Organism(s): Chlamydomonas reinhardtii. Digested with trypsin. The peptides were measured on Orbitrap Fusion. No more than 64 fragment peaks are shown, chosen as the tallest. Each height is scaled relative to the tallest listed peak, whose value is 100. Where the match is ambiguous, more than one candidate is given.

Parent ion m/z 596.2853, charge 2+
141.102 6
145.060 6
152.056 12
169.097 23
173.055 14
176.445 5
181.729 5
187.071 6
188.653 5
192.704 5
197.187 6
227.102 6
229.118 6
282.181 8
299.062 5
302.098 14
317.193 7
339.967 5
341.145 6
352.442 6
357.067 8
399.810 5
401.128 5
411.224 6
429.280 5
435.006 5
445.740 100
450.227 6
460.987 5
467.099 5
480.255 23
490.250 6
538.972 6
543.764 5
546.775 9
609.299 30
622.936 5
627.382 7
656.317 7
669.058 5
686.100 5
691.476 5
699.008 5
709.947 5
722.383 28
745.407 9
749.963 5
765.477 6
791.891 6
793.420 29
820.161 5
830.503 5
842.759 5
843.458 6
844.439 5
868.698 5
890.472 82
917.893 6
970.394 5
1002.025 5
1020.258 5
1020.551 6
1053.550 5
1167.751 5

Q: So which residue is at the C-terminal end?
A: Arginine [R].

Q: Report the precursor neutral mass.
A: Multiplying (m/z − 1.00728) by 2 gives a neutral mass of 1190.556 Da.

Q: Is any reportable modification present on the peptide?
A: Modifications to report: none.

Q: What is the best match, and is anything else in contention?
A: DGEPALEYAAR
Certainty: 0.99

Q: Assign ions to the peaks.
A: y8++ = 445.740, y8 = 890.472, y5 = 609.299, y7 = 793.420, y6 = 722.383, y4 = 480.255, internal PA = 169.097, b2 = 173.055, b3 = 302.098, internal PAL = 282.181, y3 = 317.193, internal GE = 187.071, internal EP = 227.102, internal PA-CO = 141.102, a2 = 145.060, internal EPAL = 411.224

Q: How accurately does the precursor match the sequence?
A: Theoretical m/z 596.2857; mass error -0.6 ppm.

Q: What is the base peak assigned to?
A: The ion at m/z 445.740 is y8++, corresponding to the last 8 residues (PALEYAAR), charge 2+.